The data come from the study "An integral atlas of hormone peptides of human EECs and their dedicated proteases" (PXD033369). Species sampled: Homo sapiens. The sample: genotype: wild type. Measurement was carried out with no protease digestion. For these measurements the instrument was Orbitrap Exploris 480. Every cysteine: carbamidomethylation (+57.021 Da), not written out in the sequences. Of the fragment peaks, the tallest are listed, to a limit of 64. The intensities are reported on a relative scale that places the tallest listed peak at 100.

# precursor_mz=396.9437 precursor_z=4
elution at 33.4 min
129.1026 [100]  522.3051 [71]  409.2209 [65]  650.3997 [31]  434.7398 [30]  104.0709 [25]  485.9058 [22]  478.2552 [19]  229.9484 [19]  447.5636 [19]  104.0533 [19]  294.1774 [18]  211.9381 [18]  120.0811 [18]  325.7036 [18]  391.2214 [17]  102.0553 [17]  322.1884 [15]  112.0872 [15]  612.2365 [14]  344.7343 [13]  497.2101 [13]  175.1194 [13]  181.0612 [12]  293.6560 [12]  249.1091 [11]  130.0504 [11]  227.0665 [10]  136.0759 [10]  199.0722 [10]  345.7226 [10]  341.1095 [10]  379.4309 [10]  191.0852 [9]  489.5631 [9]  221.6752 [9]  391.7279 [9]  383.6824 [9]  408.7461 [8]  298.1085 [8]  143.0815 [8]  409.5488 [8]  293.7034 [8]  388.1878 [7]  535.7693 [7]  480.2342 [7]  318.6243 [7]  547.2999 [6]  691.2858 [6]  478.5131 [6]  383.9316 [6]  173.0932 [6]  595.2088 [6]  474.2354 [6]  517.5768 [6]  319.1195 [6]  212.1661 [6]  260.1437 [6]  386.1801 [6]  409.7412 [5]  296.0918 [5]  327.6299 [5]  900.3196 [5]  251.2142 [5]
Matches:
1. EDNRDSSMKLSFR, 99%
Modified residues: none; Monoisotopic mass: 1583.7362 Da; Matched intensity: 51%; Residues whose order the peaks leave open: none
Identified fragments: [(522.31, "y4"), (409.22, "y3"), (650.40, "y5"), (434.74, "y7²⁺"), (485.91, "y12³⁺"), (478.26, "y8²⁺"), (447.56, "y11³⁺"), (104.05, "Imm-M"), (120.08, "Imm-F"), (325.70, "y5²⁺"), (391.22, "y6²⁺"), (102.06, "a1"), (322.19, "y2"), (112.09, "Imm-R-NH3"), (612.24, "b5-H2O"), (497.21, "b4-H2O"), (175.12, "y1"), (249.11, "b4-H2O²⁺"), (227.07, "b2-H2O"), (341.11, "b3-H2O"), (409.55, "y10³⁺"), (535.77, "y9²⁺"), (260.14, "int(MK)"), (386.18, "int(DNR)")]